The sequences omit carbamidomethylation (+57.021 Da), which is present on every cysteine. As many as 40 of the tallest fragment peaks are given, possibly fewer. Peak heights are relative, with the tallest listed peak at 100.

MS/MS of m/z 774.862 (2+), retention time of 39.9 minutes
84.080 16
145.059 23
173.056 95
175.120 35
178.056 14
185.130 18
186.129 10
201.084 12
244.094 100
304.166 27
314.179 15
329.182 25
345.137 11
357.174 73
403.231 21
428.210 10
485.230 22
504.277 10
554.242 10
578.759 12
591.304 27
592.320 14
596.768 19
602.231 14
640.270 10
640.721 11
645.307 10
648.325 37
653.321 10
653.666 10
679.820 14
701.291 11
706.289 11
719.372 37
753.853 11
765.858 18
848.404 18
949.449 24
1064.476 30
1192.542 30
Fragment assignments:
- a(1), 145.06
- b(1), 173.06
- y(1), 175.12
- b(2), 244.09
- y(2), 304.17
- a(3), 329.18
- internal QDT, 345.14
- b(3), 357.17
- y(3), 403.23
- internal ALQD, 428.21
- b(4), 485.23
- y(4), 504.28
- y(5), 591.30
- y(11)(2+), 596.77
- y(6), 648.33
- y(12)(2+), 653.32
- y(13)-18(2+), 679.82
- y(7), 719.37
- parent-18(2+), 765.86
- y(8), 848.40
- y(9), 949.45
- y(10), 1064.48
- y(11), 1192.54
Likeliest peptide: [Carbamyl]-EALQDTEAGSTVER
Match confidence: 90%
Modifications: carbamylation on the N-terminus
Matched intensity: 77%
Protein match: 4Fe-4S dicluster domain-containing protein (hdrD, I3R150)
Protein positions: 636-649

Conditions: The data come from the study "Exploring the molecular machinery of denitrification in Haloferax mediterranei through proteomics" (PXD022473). Sample source (organism): Haloferax mediterranei ATCC 33500. Sample details: strain: R-4 (ATCC 33500); material: membrane fraction (detergent micelles); genotype: wild type; treatment: anaerobic with 50 mM nitrate (denitrifying); time: 6 days anaerobic incubation; medium: 20% salt water with 0.5% yeast extract; extract: Triton X-100 solubilised membrane proteins; method: reversed-phase peptide LC, positive ESI QTOF, Auto MS/MS. The digestion used trypsin. Fragmented by CID.